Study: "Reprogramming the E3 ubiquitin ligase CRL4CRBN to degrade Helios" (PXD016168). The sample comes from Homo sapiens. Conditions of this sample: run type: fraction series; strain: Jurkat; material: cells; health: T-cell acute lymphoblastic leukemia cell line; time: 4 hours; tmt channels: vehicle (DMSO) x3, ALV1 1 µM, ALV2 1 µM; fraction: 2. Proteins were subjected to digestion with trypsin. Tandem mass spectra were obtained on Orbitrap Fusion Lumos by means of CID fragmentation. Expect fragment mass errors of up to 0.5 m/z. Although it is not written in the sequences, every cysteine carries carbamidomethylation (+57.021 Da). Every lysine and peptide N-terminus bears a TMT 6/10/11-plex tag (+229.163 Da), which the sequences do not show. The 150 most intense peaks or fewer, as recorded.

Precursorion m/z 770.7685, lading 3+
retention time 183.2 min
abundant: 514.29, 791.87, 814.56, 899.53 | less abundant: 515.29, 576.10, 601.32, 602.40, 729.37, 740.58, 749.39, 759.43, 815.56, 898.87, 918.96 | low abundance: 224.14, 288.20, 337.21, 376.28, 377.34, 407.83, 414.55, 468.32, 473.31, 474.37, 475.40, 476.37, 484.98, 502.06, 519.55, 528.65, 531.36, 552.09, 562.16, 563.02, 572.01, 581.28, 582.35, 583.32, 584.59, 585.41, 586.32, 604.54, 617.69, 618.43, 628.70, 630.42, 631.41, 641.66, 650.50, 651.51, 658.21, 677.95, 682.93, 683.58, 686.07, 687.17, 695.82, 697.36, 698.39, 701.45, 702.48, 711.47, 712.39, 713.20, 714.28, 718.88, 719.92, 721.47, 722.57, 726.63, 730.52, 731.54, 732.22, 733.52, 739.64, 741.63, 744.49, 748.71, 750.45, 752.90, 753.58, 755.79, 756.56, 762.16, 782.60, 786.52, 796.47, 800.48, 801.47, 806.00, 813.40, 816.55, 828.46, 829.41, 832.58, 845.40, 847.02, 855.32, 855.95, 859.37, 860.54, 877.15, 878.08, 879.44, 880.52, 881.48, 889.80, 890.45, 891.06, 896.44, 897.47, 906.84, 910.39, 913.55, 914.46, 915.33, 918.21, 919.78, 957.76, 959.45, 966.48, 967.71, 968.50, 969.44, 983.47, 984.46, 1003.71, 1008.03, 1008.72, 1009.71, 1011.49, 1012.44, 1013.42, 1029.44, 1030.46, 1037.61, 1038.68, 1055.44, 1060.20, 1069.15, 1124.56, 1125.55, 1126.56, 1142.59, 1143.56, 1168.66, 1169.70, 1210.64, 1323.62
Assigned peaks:
288.20: y2 +LR
514.29: y4 +PE
601.32: y5 +S
729.37: y6 +Q
800.48: y7 +A
914.46: y8 +N
1029.44: y9 +D
1142.59: y10 +L
890.45: y17 2+
531.36: b3 +TLS
630.42: b4 +V
701.45: b5 +A
814.56: b6 +L
968.50: b8 +PG
1168.66: b10 +SI
641.66: b11 2+ +L
791.87: b14 2+ +DNA
898.87: b16 2+ +QS
583.32: y5-H2O
896.44: y8-H2O
1011.49: y9-H2O
1037.61: b9-H2O
576.10: b10-H2O 2+
1012.44: y9-NH3 or b18 2+
515.29: y4 M+1
602.40: y5 M+1
631.41: b4 M+1
702.48: b5 M+1
801.47: y7 M+1
815.56: b6 M+1
969.44: b8 M+1
1030.46: y9 M+1
Proposed peptides:
1) TLSVALPGSILDNAQSPELR - secure
Modified residues: only the fixed ones | Monoisotopic mass: 2309.2794 Da | Error: +1.9 ppm | Intensity explained: 47% | Protein: 28S rRNA (uridine-N(3))-methyltransferase (SPOUT1, Q5T280) | Specificity: one end was not made by the enzyme | Residues whose order the peaks leave open: T1-S3, P7-G8, S9-I10, P17-E18, L19-R20